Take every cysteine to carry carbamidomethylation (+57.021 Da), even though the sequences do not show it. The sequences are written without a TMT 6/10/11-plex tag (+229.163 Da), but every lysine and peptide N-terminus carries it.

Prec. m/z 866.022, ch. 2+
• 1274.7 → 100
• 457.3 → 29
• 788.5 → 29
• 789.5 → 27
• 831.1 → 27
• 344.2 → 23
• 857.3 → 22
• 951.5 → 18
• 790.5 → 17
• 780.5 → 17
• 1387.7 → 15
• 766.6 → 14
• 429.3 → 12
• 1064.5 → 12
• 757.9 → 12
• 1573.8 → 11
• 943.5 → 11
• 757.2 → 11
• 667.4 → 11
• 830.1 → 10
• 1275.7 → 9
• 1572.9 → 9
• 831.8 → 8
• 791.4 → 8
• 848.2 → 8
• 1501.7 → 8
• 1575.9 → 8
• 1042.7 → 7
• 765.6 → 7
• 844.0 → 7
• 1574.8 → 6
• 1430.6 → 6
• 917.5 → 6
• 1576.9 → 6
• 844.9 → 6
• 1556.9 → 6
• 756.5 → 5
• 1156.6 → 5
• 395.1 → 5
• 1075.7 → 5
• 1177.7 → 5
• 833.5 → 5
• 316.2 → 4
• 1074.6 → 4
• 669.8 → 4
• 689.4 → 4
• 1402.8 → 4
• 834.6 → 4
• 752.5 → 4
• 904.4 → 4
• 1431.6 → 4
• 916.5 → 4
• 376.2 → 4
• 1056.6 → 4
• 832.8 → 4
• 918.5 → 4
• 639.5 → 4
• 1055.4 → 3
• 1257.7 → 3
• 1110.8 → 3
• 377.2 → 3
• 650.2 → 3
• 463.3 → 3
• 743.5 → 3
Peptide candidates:
#1 NLPLIYVNTSVIR	99%
Modified residues: only the fixed ones | Chemical formula: C77[13C]4H136N19[15N]O21 | Monoisotopic mass: 1730.0293 Da | Matched intensity: 53% | Backbone bonds with an ion: 9 of 12 | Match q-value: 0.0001 | From protein: Intermembrane lipid transfer protein VPS13B (VPS13B, Q7Z7G8) | Location: 1543-1555 | Taxon: Homo sapiens
Peak annotations: 689.4 = y6, 788.5 = y7, 951.5 = y8, 1064.5 = y9, 1177.7 = y10, 1274.7 = y11, 1387.7 = y12, 344.2 = b1, 457.3 = b2, 667.4 = b4, 780.5 = b5, 943.5 = b6, 1042.7 = b7, 1156.6 = b8, 1556.9 = b12, 316.2 = a1, 429.3 = a2, 639.5 = a4, 752.5 = a5, 857.3 = prec-18(2+), 1275.7 = y11+i

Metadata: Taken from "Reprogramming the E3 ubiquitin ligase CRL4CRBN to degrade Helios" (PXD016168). The sample material stems from Homo sapiens. Sample details: run type: fraction series; strain: Jurkat; material: cells; health: T-cell acute lymphoblastic leukemia cell line; time: 4 hours; tmt channels: vehicle (DMSO) x3, ALV1 1 µM, ALV2 1 µM; fraction: 6. Protein digestion was performed with trypsin. The measurements used Orbitrap Fusion Lumos as the mass spectrometer and CID for fragmentation. Fragment tolerance: 0.5 m/z.